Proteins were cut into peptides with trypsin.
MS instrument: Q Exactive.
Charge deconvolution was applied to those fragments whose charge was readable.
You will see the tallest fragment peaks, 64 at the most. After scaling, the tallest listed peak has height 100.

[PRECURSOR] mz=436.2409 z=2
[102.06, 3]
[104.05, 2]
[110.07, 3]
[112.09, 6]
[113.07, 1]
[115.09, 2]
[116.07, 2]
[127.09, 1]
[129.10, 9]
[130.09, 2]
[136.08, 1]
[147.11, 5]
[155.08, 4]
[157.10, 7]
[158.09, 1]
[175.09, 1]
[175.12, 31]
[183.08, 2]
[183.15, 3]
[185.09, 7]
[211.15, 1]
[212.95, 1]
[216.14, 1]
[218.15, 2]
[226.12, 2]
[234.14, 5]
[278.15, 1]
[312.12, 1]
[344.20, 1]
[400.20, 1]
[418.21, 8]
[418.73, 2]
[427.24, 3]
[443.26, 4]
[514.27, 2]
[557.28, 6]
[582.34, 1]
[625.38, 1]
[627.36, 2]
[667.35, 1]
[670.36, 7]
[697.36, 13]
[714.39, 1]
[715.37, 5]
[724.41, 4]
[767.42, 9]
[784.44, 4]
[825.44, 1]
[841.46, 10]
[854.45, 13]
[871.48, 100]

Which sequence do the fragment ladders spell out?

The precursor at m/z 436.2409, charge 2+, has a neutral mass of 870.467 Da.

We read the y series from the C-terminus, starting from water plus a proton (19.018):
y1 175.12: +156.10 = R
y3 418.21: +243.09 = a mass that would fit D + Q, or E + N, or G + W
y ion 784.44: +366.23 = residues left unassigned
Step from the last y ion to MH+: 87.03 = S

From the N-terminus, the b series, with one proton (1.007) as its origin:
b2 185.09: +184.08 = a mass that would fit P + S
b ion 582.34: +397.25 = residues left unassigned
b ion 697.36: +115.02 = D
Beyond the last b ion, up to the whole peptide (MH+, less water): 156.10 = R

b 185.09 plus y 784.44 differs from the neutral mass plus two protons by 97.05 = P
b 185.09 plus y 418.21 differs from the neutral mass plus two protons by 269.18 = a mass that would fit L/I + R
b 582.34 plus y 418.21 differs from the neutral mass plus two protons by 128.07 = Q

Reading, N- to C-terminus: SP[269.18]QDR (unresolved stretches are given as masses).

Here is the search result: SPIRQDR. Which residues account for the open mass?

Gap 269.18 -> IR (269.185)
Whole peptide: calculated 870.467 Da, measured 870.467.

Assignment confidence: 98%
What each peak is:
Imm-R-NH3 112.09
a2 157.10
y1-NH3 158.09
y1 175.12
b2 185.09
y5²⁺ 344.20
y3-H2O 400.20
y3 418.21
p-H2O²⁺ 427.24
y4-NH3 557.28
b5 582.34
y5-NH3 670.36
b6 697.36
y6-NH3 767.42
y6 784.44
p 871.48